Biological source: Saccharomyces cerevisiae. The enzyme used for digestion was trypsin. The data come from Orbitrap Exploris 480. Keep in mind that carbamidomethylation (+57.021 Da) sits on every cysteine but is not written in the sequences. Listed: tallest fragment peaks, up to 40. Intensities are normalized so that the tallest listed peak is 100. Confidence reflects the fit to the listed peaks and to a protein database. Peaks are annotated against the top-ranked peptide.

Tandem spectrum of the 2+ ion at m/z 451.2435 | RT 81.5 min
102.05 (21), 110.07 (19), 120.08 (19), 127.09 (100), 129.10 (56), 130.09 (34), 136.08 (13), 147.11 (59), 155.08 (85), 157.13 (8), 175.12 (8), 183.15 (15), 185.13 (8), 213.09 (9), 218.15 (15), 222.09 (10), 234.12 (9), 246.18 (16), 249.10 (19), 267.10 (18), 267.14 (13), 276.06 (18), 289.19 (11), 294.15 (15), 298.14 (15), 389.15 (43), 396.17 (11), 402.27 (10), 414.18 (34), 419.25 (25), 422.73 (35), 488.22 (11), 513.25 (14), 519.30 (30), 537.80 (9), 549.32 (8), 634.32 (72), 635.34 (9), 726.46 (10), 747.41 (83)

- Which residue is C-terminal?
  K (lysine).

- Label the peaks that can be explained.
  y1 (147.11), y2 (246.18), y4 (519.30), y5 (634.32), y6 (747.41), y7^2 (422.73), b2 (155.08), y1-H2O (129.10), y1-NH3 (130.09), a2 (127.09), DC internal (276.06), IDC internal (389.15), DCLV internal (488.22)

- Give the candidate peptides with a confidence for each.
  GPIDCLVK
Posterior probability: 99%